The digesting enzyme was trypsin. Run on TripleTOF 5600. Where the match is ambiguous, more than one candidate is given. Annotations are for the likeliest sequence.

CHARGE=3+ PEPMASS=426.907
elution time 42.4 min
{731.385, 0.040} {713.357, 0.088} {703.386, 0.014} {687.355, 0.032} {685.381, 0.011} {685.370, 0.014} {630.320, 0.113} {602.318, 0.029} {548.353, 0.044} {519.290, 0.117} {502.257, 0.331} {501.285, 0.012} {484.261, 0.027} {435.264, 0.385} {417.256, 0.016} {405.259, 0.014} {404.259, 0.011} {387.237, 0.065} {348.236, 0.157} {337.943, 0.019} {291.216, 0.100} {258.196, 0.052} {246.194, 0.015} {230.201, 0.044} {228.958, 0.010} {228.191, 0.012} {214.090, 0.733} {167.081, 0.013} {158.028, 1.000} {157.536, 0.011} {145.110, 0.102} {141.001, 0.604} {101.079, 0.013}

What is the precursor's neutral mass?
The calculation (m/z − 1.00728) × 3 returns 1277.699 Da.

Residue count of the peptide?
Residues: 9.

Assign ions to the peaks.
y3 = 435.264, b3 = 502.257, y2 = 348.236, b4 = 630.320, whole tag = 145.110, y1 = 291.216, b5-H2O = 713.357, b2 = 387.237, b1 = 258.196, y4 = 548.353, a1 = 230.201, b3-H2O = 484.261, y3-H2O = 417.256

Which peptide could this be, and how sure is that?
[iTRAQ4plex]-IEDQTISGK[iTRAQ4plex] (prob. 0.99)